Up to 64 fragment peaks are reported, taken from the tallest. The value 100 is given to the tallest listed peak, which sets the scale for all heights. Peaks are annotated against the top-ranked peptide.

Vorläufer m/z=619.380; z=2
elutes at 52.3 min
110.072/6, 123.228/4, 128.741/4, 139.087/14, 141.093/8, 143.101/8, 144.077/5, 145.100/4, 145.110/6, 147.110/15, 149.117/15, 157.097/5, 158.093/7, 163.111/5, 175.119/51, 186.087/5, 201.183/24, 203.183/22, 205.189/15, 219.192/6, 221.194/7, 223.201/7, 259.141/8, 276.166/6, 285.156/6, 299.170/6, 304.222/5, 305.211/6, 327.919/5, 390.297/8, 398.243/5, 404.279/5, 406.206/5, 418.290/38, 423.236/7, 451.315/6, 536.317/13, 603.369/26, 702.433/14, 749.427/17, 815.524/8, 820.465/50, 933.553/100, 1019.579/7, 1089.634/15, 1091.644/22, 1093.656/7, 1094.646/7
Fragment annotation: 175.119 (y1 +R), 276.166 (y2 +T), 423.236 (y3 +F), 536.317 (y4 +L), 749.427 (y6 +NV), 820.465 (y7 +A), 418.290 (b1 +[+304.2054]-L), 603.369 (b3 +AN), 702.433 (b4 +V), 815.524 (b5 +L), 158.093 (y1-NH3), 259.141 (y2-NH3), 406.206 (y3-NH3), 390.297 (a1), 186.087 (internal AN), 285.156 (internal ANV), 305.211 (intact tag)
Candidate peptides:
- [+304.2054]-LANVLFTR [confident, 99%]
Monoisotopic mass: 1236.7497 Da
Cleavages seen: 7 of 7
Stretches of unproven order: none

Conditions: For digestion, trypsin was used. The peptides were measured on Q Exactive.